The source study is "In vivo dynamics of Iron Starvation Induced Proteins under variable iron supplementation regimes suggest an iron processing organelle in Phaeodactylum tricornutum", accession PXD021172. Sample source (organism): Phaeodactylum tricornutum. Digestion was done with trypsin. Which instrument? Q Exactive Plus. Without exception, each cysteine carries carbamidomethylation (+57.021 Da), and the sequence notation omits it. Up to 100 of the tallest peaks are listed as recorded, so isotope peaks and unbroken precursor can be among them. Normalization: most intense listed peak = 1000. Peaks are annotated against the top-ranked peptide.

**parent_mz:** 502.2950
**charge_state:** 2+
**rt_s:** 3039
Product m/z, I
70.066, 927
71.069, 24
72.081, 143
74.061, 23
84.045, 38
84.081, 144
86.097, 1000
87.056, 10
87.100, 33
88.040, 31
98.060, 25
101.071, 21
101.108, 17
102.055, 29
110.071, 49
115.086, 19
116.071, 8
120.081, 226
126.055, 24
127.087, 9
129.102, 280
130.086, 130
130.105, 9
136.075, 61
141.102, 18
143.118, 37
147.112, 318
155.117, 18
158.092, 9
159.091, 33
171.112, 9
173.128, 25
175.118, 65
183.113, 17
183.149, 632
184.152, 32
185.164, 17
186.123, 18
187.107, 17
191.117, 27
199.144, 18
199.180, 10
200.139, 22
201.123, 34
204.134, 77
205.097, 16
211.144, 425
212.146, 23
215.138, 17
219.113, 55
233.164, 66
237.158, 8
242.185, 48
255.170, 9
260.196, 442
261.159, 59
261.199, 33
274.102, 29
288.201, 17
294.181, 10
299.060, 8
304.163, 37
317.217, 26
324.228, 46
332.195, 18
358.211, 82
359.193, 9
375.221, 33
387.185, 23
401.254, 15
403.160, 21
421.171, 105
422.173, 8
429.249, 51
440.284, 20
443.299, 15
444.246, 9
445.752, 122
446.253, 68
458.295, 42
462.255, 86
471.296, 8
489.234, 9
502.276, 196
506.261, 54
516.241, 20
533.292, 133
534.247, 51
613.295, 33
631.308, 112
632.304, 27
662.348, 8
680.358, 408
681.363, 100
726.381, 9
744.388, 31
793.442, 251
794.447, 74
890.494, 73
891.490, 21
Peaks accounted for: immonium L/I at 86.10; immonium P at 70.07; a_2 at 183.15; y_2 at 260.20; b_2 at 211.14; y_6 at 680.36; y_1 at 147.11; y_1-H2O at 129.10; y_7 at 793.44; immonium F at 120.08; immonium K-NH3 at 84.08; y_5 at 533.29; y_1-NH3 at 130.09; y_8^2+ at 445.75; int. PLFASD at 631.31; int. FASD at 421.17; y_6 isotope at 681.36; y_4 at 462.26; int. PLF at 358.21; y_7 isotope at 794.45; y_8 at 890.49; y_8^2+ isotope at 446.25; int. LF-CO at 233.16; int. LF at 261.16; int. FA at 219.11; int. PLFA at 429.25; y_2-H2O at 242.19; b_3 at 324.23; immonium L/I isotope at 87.10; y_3 at 375.22; y_2 isotope at 261.20; a_2 isotope at 184.15; immonium D at 88.04; b_7 at 744.39; int. ASD at 274.10; int. FA-CO at 191.12; immonium P isotope at 71.07; b_2 isotope at 212.15; int. ASDI at 387.19; y_8 isotope at 891.49; int. LFA at 332.20; immonium K at 101.11; a_4 at 443.30; b_7-H2O at 726.38; y_4-H2O at 444.25; y_1-H2O isotope at 130.11; y_6-H2O at 662.35; int. FASD isotope at 422.17; b_4 at 471.30
Rank 1: LPLFASDIK (firm)
Chemical formula: C48H78N10O13 | Calculated monoisotopic mass: 1002.5750 Da | Share of listed intensity explained: 82% | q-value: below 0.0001 | Precursor neutral mass: 1002.575 Da